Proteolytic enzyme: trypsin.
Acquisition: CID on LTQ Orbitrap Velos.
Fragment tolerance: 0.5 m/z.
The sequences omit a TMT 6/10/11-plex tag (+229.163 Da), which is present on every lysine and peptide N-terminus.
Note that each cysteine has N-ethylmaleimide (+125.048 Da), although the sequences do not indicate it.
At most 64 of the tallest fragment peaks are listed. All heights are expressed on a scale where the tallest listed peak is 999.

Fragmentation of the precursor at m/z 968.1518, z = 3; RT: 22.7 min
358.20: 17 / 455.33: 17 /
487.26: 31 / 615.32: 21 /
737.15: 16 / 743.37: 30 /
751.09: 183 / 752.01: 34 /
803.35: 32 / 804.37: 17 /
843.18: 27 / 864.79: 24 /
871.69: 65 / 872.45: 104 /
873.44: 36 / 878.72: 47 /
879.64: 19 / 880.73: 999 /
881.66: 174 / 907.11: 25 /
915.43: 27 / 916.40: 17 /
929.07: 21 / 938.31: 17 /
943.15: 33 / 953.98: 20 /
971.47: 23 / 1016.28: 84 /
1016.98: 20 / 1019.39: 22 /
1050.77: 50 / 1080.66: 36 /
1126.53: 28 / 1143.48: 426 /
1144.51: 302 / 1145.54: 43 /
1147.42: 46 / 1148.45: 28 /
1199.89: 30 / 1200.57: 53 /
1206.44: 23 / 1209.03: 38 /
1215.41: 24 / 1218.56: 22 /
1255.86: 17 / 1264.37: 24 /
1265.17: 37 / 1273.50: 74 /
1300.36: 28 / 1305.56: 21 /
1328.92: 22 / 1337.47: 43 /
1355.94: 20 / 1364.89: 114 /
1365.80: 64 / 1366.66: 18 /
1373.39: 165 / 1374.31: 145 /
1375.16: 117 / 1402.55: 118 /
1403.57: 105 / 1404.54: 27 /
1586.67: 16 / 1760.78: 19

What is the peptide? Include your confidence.
QEQQEVGDKPSAGASECTVAER
Confidence: very strong, 99%

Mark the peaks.
y14^2 (880.73), b8 (1143.48), b9^2 (751.09), y13 (1402.55), b21^2 (1364.89), y13 isotope (1403.57), b5 (872.45), y17^2 (1016.28), b16^2 (1050.77), b12^2 (878.72), y10 (1147.42), y18^2 (1080.66), b5 isotope (873.44), y6 (803.35), b2 (487.26), b4 (743.37), b20^2 (1300.36), y10 isotope (1148.45), b8-NH3 (1126.53), y7-NH3 (915.43), b13^2 (907.11), b6 (971.47), y8 (1019.39), y11 (1218.56), b3 (615.32), y12 (1305.56), y15-H2O^2 (929.07), y7-NH3 isotope (916.40), b1 (358.20), y6 isotope (804.37)

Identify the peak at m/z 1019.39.
The ion observed at m/z 1019.39 is y8. It represents the last 8 residues (SECTVAER), charge 1+.

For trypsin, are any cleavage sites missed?
Zero missed sites.